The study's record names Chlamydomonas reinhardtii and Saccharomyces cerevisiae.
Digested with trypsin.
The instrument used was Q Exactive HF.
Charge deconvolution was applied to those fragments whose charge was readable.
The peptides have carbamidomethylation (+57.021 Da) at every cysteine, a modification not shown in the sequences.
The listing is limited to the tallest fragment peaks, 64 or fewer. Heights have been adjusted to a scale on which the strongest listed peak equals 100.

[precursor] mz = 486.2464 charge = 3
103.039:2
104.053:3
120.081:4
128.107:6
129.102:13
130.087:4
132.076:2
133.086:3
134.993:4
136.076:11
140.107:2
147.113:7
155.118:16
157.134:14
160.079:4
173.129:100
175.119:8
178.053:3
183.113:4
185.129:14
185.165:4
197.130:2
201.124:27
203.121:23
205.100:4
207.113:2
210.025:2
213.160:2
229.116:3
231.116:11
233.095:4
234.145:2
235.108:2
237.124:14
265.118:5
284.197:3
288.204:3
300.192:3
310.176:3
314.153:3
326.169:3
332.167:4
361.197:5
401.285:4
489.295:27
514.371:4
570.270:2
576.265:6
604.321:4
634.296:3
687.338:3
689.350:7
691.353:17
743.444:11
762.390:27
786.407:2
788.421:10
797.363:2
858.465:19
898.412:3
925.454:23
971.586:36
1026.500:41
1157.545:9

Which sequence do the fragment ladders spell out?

For the precursor at m/z 486.2464 in charge state 3+, the neutral mass is 1455.717 Da.

The y ions, taken from the C-terminus, build up from water plus a proton (19.018):
y1 147.113: +128.095 = K
y3 489.295: +342.182 = a gap (could be R + W, in either order)
y4 604.321: +115.026 = D
y5 691.353: +87.032 = S
y6 762.390: +71.037 = A
y7 925.454: +163.064 = Y
y8 1026.500: +101.046 = T
y9 1157.545: +131.045 = M
From the final y ion to the full peptide (MH+): 299.18 = a gap (could be L/I + W, in either order)

b series, reading in from the N-terminus, initial value a proton (1.007):
b2 201.124: +200.117 = a gap (could be L/I + S, or T + V, in either order)
b3 300.192: +99.068 = V

The steps fix (200.117 Da)VMTYASD(342.182 Da)K, where a mass stands for residues that they leave open.

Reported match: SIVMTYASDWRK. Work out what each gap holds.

Gap 200.117 -> SI (200.116)
Gap 342.182 -> WR (342.180)
Peptide mass: 1455.718 Da (calculated).

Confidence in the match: firm
Annotated peaks: imm(M) 104.053 | y1-H2O 129.102 | y1-NH3 130.087 | imm(Y) 136.076 | y1 147.113 | a2 173.129 | b2-H2O 183.113 | internal IV-CO 185.165 | b2 201.124 | internal VM-CO 203.121 | internal MT-CO 205.100 | internal YA-CO 207.113 | internal IV 213.160 | internal VM 231.116 | internal MT 233.095 | internal YA 235.108 | internal TY-CO 237.124 | internal TY 265.118 | b3 300.192 | internal VMT-H2O 314.153 | internal VMT 332.167 | y3 489.295 | y9-H2O 2+ 570.270 | y4 604.321 | y5 691.353 | y6 762.390 | y7 925.454 | y8 1026.500 | y9 1157.545